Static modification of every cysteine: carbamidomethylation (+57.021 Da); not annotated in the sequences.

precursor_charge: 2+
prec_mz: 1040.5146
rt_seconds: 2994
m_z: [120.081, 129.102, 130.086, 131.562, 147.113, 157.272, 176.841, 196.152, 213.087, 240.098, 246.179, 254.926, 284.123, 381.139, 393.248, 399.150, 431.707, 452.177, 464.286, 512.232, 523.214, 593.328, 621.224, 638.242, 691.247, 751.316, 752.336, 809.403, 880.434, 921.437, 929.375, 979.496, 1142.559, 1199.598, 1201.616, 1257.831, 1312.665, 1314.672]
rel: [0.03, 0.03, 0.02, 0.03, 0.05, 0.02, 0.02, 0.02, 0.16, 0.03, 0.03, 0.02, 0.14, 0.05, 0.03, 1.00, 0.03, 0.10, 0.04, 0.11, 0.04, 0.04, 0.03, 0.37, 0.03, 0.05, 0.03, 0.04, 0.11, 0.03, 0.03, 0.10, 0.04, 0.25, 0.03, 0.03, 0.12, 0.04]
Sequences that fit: {"QQPDADIIGYVASEEAFVK": "99%"}
Elemental formula: C93H142N22O32
Calculated mass: 2079.0161 Da
Precursor error: -0.7 ppm
Matched intensity: 88%
Protein match: Clathrin light chain B (CLTB, P09497)
Protein positions: 163-181
Observed mass: 2079.015 Da
Marked peaks:
int. PDAD 399.15
b6-NH3 638.24
y11 1199.60
int. PD 213.09
int. PDA 284.12
y12 1312.67
y8 880.43
int. PDADI 512.23
b4-NH3 452.18
y9 979.50
y1 147.11
b7-NH3 751.32
y7 809.40
y5 593.33
b5-NH3 523.21
y10 1142.56
y4 464.29
b2-NH3 240.10
y2 246.18
y1-H2O 129.10
y3 393.25
b9-NH3 921.44
imm. F 120.08
y1-NH3 130.09

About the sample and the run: The sample was prepared from Homo sapiens. Ions fragmented via HCD.